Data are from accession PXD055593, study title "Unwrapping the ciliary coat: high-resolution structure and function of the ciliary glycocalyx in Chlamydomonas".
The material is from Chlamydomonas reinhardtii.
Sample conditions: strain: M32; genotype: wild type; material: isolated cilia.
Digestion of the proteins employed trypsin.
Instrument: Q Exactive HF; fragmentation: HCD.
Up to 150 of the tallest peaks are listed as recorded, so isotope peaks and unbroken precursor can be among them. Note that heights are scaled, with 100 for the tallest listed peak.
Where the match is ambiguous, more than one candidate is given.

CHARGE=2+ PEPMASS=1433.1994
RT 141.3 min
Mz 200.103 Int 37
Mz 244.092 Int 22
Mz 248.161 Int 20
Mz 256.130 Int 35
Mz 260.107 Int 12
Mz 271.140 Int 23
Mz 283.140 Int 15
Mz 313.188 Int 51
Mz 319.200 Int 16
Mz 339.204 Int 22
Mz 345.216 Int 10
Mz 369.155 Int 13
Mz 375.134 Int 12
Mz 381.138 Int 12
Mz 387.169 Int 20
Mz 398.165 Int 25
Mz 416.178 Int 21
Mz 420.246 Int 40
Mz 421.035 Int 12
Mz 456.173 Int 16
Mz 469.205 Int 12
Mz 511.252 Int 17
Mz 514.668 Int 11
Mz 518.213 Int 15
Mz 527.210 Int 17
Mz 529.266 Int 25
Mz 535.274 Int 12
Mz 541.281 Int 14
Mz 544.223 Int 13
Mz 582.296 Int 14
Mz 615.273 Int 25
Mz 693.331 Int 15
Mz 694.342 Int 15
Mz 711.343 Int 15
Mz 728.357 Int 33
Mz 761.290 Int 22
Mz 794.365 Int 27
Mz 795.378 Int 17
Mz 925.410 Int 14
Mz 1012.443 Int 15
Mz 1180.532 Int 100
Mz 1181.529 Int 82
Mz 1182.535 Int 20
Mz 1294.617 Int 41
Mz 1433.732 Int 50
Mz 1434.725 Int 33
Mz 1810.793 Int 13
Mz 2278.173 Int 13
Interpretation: IAQATDGALASGAMGTGVLPASMMQDTATK
Match confidence: high
PTMs: none
Theoretical neutral mass: 2864.3718 Da
Mass error: +4.3 ppm
Intensity explained: 55%
Source protein: RIB72 protein (CHLRE_02g091700v5, Q8LKK4)
Location: 55-84
Species: Chlamydomonas reinhardtii
Precursor neutral mass: 2864.384 Da
Annotated peaks:
* 244.092 = int(DGA)
* 248.161 = y2
* 256.130 = int(PAS)
* 260.107 = int(GAM)
* 271.140 = int(AQA)
* 313.188 = b3
* 319.200 = y3
* 375.134 = int(MQD)
* 387.169 = int(PASM)
* 416.178 = int(QATD)
* 420.246 = y4
* 518.213 = int(PASMM)
* 535.274 = y5
* 582.296 = b6-H2O
* 728.357 = b8
* 794.365 = y7
* 795.378 = y16-H2O++
* 925.410 = y8
* 1012.443 = y9
* 1180.532 = y11
* 1181.529 = y11 M+1
* 1182.535 = y11 M+2